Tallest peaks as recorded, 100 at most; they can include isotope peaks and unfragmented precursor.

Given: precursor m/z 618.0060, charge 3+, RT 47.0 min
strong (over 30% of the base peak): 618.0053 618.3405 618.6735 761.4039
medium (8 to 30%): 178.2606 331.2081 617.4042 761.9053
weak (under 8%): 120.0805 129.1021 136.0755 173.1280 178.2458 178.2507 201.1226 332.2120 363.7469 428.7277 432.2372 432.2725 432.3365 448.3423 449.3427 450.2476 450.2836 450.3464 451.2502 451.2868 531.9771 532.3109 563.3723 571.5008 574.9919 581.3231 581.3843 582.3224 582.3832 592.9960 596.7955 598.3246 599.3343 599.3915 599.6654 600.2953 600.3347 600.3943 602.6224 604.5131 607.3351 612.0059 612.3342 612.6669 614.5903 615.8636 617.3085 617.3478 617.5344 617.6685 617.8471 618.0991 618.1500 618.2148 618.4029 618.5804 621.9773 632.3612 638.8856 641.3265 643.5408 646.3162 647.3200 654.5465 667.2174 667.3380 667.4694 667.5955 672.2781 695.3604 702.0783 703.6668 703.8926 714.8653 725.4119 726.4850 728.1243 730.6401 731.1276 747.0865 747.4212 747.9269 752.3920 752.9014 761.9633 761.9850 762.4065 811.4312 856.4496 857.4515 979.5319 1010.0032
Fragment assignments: 331.2081 -> y3 +VRG, 646.3162 -> y6 +AED, 856.4496 -> y8 +PL, 428.7277 -> y8++, 531.9771 -> y14+++, 574.9919 -> y15+++ +E, 703.8926 -> b12++, 761.4039 -> b13++ +D, 979.5319 -> b8-NH3, 752.3920 -> b13-H2O++, 612.0059 -> precursor-H2O+++, 612.3342 -> precursor-NH3+++, 618.0053 -> precursor+++, 332.2120 -> y3 isotope, 532.3109 -> y14+++ isotope, 612.6669 -> precursor-NH3+++ isotope, 647.3200 -> y6 isotope, 761.9053 -> b13++ isotope, 762.4065 -> b13++ 2nd isotope, 857.4515 -> y8 isotope
Suggested sequence: EELRQRLAPLAEDVRG (90%)
Modified residues: none
Formula: C78H134N26O26
Monoisotopic mass: 1850.9963 Da
Explained intensity: 40%
Backbone bonds with an ion: 6 of 15
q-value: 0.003
Source protein: Apolipoprotein A-IV (APOA4, P06727)
Residues: 261-276
Protein's organism: Homo sapiens
Observed mass: 1850.996 Da
Residues the ladder does not order: L3-A8, P9-L10, A11-E12, V14-G16

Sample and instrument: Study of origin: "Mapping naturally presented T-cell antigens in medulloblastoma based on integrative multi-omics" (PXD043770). The origin of the sample is Homo sapiens. The sample: material: brain tumor tissue; clinical group: medulloblastoma; extract: HLA class II immunoprecipitation (Tü39 and L243). No digest: the peptides were measured without adding a protease. Mass spectrometer: Orbitrap Fusion Lumos. Fragmentation method: HCD.